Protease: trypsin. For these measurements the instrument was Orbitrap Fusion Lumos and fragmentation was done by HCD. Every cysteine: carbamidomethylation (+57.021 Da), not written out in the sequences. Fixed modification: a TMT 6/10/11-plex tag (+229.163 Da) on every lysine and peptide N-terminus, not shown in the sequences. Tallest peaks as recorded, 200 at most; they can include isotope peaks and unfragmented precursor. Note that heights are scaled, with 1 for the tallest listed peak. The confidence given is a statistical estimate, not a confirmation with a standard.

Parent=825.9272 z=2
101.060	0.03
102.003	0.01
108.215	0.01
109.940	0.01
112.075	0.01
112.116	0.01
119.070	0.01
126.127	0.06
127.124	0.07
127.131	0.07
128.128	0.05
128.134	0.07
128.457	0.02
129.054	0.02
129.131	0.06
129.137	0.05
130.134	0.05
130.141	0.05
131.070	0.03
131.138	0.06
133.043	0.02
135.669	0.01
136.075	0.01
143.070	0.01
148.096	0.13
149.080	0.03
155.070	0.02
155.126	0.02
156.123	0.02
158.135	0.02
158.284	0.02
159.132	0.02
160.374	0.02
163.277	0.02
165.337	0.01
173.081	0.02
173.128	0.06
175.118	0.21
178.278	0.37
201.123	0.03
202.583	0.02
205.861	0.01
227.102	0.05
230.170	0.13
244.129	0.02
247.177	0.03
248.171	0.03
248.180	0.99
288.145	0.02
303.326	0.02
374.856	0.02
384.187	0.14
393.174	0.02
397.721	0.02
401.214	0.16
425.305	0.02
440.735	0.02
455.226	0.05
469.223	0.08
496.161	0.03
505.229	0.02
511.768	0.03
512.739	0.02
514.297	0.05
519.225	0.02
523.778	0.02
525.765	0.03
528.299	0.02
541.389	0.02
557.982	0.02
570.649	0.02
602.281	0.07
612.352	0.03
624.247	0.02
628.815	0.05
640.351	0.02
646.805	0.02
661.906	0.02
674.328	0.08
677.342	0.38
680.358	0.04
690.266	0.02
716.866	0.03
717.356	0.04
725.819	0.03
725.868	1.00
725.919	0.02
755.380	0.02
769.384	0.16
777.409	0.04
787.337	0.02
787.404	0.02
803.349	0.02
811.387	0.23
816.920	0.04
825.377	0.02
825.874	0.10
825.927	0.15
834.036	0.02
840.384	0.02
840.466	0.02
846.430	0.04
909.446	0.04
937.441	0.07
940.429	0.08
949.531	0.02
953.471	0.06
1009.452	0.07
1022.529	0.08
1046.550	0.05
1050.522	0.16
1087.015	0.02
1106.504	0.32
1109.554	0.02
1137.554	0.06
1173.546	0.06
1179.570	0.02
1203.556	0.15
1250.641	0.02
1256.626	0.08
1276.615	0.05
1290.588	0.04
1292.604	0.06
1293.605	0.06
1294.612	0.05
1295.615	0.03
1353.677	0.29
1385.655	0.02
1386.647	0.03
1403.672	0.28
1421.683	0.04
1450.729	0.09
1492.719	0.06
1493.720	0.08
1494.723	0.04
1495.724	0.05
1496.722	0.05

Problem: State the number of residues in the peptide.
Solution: It has 12 residues.

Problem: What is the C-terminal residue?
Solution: R, arginine.

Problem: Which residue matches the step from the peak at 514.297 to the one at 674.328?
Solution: The observed gap, 160.031, agrees with the residue mass of cysteine (C) with carbamidomethylation, 160.031.

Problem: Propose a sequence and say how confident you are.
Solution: LSPPSEHCIPER
Certainty: firm, 99%

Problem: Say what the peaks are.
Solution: {"1106.504": "y9-H2O", "811.387": "y6", "175.118": "y1", "401.214": "y3", "1203.556": "y10-H2O", "825.927": "prec^2+", "384.187": "y3-NH3", "230.170": "intact tag", "940.429": "y7", "674.328": "y5", "602.281": "y10-H2O^2+", "1009.452": "y8-H2O", "128.134": "reporter", "127.124": "reporter", "127.131": "reporter", "129.131": "reporter", "131.138": "reporter", "126.127": "reporter", "1137.554": "b8", "129.137": "reporter", "514.297": "y4", "128.128": "reporter", "130.134": "reporter", "130.141": "reporter", "816.920": "prec-H2O^2+", "1290.588": "y11-H2O", "840.466": "b6", "1109.554": "a8", "1250.641": "b9", "505.229": "y8-H2O^2+", "133.043": "imm C(cam)"}

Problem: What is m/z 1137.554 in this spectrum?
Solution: m/z 1137.554, ion b8, the first 8 residues (LSPPSEHC), charge 1+.

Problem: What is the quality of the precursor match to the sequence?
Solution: m/z calculated: 825.9272. Resulting error: 0.0 ppm.

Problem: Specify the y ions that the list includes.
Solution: y1, y3, y4, y5, y6 and y7.